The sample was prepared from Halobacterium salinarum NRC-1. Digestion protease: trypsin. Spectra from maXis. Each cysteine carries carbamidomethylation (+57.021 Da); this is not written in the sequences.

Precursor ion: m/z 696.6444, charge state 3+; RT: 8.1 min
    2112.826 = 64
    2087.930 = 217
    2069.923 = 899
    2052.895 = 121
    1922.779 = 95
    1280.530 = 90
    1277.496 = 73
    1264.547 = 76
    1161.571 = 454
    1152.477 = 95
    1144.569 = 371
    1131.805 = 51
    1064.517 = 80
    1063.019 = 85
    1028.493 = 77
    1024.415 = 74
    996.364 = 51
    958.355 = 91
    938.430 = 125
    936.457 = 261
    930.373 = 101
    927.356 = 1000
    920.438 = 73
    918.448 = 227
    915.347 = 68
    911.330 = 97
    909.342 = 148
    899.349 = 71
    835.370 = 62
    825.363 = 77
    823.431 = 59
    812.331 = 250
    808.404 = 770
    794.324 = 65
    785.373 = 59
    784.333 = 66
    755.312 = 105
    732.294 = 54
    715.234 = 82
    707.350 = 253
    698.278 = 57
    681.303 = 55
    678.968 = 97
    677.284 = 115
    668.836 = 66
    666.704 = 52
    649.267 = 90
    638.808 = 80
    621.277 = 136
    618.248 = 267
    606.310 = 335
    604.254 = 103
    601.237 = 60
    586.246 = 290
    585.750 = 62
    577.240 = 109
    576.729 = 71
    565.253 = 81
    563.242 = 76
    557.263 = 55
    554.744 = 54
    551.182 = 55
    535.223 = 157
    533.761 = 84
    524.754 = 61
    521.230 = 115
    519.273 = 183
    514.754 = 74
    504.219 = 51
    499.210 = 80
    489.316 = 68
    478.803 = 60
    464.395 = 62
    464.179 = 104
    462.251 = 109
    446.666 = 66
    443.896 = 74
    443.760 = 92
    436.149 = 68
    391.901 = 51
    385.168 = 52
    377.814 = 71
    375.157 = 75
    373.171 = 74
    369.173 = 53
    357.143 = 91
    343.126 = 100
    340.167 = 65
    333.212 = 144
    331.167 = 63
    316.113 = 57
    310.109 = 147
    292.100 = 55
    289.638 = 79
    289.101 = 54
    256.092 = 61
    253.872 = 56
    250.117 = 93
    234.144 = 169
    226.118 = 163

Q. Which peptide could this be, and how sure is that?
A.
* GDHPQNYDPQQTTSGEVSK (very strong, 99%)

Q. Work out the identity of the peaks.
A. {"PQ internal": 226.12, "y2": 234.14, "b3-H2O": 292.10, "b3": 310.11, "y3": 333.21, "SGEV internal": 373.17, "y4": 462.25, "b8++": 464.18, "y5": 519.27, "b5": 535.22, "b10++": 576.73, "y6": 606.31, "PQNYD internal": 618.25, "y12++": 638.81, "b6": 649.27, "y7": 707.35, "a7": 784.33, "b7-H2O": 794.32, "y8": 808.40, "b7": 812.33, "b8-H2O": 909.34, "y9-H2O": 918.45, "b8": 927.36, "y9": 936.46, "b9": 1024.42, "y10": 1064.52, "y11-NH3": 1144.57, "b10": 1152.48, "y11": 1161.57, "b11": 1280.53, "precursor": 2087.93}

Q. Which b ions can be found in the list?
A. b3, b5, b6, b7, b8, b9, b10 and b11.

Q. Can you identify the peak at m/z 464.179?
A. Identity of m/z 464.179: b8++ - the first 8 residues (GDHPQNYD), charge 2+.